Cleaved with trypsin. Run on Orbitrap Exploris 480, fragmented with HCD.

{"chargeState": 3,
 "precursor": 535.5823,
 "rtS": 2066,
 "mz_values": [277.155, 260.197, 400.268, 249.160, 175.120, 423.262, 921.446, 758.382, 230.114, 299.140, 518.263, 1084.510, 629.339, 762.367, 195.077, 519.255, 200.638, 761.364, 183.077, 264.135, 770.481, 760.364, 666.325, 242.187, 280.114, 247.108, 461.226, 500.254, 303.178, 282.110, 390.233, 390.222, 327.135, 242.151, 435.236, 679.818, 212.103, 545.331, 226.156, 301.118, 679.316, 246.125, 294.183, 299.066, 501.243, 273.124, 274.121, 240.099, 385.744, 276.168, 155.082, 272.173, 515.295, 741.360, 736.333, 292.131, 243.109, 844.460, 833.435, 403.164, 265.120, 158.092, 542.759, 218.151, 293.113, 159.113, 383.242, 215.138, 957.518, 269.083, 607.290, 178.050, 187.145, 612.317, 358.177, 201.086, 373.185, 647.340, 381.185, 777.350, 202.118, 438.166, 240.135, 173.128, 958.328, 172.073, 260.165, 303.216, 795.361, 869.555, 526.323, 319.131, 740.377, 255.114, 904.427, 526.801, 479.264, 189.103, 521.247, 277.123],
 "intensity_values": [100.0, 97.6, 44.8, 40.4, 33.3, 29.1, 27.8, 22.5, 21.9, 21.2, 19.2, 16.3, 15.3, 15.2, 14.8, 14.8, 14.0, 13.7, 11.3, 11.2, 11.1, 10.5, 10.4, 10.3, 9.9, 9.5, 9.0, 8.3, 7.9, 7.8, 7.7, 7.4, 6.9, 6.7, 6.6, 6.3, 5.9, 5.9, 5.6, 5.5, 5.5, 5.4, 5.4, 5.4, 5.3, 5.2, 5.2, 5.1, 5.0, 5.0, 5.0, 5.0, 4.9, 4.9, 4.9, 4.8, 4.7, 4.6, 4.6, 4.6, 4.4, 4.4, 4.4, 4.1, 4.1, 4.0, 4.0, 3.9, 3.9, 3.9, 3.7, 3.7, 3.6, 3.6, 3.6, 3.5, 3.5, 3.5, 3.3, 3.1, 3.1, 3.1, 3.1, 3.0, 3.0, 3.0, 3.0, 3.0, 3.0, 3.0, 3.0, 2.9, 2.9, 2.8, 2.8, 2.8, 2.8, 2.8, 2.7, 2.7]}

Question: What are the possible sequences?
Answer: TQQYYYENDPKR [very strong]

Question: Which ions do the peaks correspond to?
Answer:
y1-NH3	158.092
y1	175.120
y3 2+	200.638
a2	202.118
b2-H2O	212.103
b2	230.114
y2	303.216
b3	358.177
y3-NH3	383.242
y3	400.268
y7 2+	461.226
y4	515.295
y8 2+	542.759
y5-NH3	612.317
y5	629.339
y10-H2O 2+	679.316
y10-H2O 2+ 13C	679.818
y6-H2O	740.377
y6-NH3	741.360
y6	758.382
y7-NH3	904.427
y7	921.446
y8	1084.510

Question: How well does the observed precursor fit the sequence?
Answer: The calculated m/z is 535.5828, so the error is -1.0 ppm.